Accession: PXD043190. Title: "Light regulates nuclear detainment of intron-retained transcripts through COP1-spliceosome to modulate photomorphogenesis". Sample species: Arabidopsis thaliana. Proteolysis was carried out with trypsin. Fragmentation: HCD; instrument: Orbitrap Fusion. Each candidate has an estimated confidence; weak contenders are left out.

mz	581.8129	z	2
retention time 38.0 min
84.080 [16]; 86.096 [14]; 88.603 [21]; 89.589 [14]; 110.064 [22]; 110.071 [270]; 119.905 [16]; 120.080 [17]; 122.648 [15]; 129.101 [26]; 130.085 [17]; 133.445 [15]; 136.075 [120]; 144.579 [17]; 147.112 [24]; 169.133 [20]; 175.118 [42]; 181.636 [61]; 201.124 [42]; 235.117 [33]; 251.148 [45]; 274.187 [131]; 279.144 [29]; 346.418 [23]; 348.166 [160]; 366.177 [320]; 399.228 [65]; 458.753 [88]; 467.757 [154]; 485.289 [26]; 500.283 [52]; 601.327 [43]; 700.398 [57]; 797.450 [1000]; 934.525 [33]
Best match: DIHPVTPEVR
Confidence: secure, 99%
Elemental formula: C51H83N15O16
Calculated monoisotopic mass: 1161.6142 Da
Explained intensity: 83%
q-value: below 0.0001
Order not shown by the fragments: D1-I2, P7-E8
Peak identities:
86.096 → immonium L/I
110.071 → immonium H
175.118 → y1
201.124 → a2
235.117 → int HP
251.148 → int IH
274.187 → y2
348.166 → b3-H2O
366.177 → b3
399.228 → y7++
458.753 → y8-H2O++
467.757 → y8++
500.283 → y4
601.327 → y5
700.398 → y6
797.450 → y7